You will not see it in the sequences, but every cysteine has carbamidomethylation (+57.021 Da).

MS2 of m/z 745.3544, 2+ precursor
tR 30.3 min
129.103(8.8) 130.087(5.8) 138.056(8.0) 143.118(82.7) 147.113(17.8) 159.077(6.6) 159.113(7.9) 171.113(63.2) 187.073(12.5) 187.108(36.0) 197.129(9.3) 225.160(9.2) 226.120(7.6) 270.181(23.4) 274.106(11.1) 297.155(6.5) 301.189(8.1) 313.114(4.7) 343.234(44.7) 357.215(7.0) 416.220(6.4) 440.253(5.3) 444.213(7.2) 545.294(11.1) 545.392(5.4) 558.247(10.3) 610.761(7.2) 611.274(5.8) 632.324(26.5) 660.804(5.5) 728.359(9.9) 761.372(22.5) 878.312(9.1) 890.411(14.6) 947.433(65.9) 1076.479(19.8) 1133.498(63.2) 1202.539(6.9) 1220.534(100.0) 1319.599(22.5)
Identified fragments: y1 at 147.113, y3 at 343.234, y5 at 545.294, y6 at 632.324, y7 at 761.372, y8 at 890.411, y9 at 947.433, y10 at 1076.479, y11 at 1133.498, y12 at 1220.534, y13 at 1319.599, b2 at 171.113, b3 at 270.181, b4 at 357.215, y1-H2O at 129.103, y1-NH3 at 130.087, y4-H2O at 440.253, y11-H2O^2 at 558.247, a2 at 143.118, internal GE-CO at 159.077, internal VS-CO at 159.113, internal GE at 187.073, internal VS at 187.108, internal PV at 197.129, internal SGE at 274.106
Suggested sequence: GIVSGEGEESSDPVK - very strong
Elemental formula: C61H100N16O27
Mass error: -0.1 ppm
Explained intensity: 87%
Backbone bonds with an ion: 11 of 14
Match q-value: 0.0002
Neutral mass: 1488.694 Da
Stretches of unproven order: G1-I2, S11-D12, P13-V14

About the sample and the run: The study's record names Lathyrus oleraceus and Aspergillus oryzae RIB40. The study asks how spore inoculum size affects solid-state fermentation of whole yellow pea by Aspergillus oryzae, grown for 7 days. Aqueous extracts of colonized peas from different inoculum sizes were compared by secretome proteomics, alongside enzyme assays, colonization, biomass loss and sporulation. Experimental condition: material: aqueous extract of colonized pea; time: 7 days; medium: whole yellow pea (solid-state fermentation). Cleavage enzyme: trypsin. Data were collected on Orbitrap Exploris 480.